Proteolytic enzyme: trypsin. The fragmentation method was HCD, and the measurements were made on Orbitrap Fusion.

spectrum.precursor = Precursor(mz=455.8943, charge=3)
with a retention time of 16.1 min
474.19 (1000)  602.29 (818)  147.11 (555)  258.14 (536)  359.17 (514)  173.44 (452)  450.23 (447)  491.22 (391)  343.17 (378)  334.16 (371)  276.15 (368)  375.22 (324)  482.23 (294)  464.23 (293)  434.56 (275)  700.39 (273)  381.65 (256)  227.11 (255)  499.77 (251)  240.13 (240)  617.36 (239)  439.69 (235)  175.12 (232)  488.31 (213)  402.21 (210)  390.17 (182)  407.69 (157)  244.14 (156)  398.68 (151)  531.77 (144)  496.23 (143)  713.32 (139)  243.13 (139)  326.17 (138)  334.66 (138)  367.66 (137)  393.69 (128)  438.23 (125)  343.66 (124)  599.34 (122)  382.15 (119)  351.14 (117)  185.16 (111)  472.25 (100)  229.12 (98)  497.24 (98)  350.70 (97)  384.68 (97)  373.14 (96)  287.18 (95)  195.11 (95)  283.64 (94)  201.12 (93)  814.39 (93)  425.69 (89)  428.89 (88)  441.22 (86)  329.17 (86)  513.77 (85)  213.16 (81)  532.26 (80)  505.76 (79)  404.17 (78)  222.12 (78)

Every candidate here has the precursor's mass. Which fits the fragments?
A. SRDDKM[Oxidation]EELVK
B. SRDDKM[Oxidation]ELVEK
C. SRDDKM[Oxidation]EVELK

The answer is SRDDKM[Oxidation]ELVEK, option B. Matched fragment ions of the b and y series: 8 for A, 11 for B and 8 for C.

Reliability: near certain
Fragment matches:
  147.11 y1 +K
  276.15 y2 +E
  375.22 y3 +V
  488.31 y4 +L
  617.36 y5 +E
  244.14 b2 +SR
  359.17 b3 +D
  474.19 b4 +D
  602.29 b5 +K
  439.69 b7 2+ +M[Oxidation]E
  496.23 b8 2+ +L
  258.14 y2-H2O
  599.34 y5-H2O
  700.39 y6-CH4SO
  438.23 y7-NH3 2+
  227.11 b2-NH3
  434.56 precursor-CH4SO 3+
  185.16 int LV-CO
  201.12 int VE-CO
  213.16 int LV
  229.12 int VE
  243.13 int EL
  390.17 int M[Oxidation]EL